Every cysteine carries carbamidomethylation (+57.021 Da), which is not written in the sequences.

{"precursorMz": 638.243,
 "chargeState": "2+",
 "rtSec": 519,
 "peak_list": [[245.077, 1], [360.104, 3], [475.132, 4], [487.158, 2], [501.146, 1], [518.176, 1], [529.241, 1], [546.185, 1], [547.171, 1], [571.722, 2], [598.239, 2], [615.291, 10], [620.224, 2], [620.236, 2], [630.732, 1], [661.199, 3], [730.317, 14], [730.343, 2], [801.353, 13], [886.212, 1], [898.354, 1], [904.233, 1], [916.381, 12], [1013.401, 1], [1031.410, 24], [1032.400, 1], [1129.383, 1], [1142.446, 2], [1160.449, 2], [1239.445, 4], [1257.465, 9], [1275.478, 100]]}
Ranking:
#1 DEDDADY(ph)KPK (confident, 99%)
Modifications: phosphorylation on Y7 | Formula: C50H75N12O25P | Bond coverage: 8 of 9 | Species: Homo sapiens | Precursor neutral mass: 1274.471 Da | Order taken from the database: K8-P9
Ions assigned:
- y4, 615.291
- y5, 730.317
- y6, 801.353
- y7, 916.381
- y8, 1031.410
- y9, 1160.449
- b2, 245.077
- b3, 360.104
- b4, 475.132
- b6, 661.199
- b7, 904.233
- b9, 1129.383
- y8-18, 1013.401
- y9-18, 1142.446
- y9-18^2+, 571.722
- b7-18, 886.212
- prec, 1275.478
- internal DY(ph)K, 487.158

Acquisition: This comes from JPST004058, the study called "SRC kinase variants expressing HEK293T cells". Taxon: Homo sapiens. The peptides come from proteins digested with trypsin.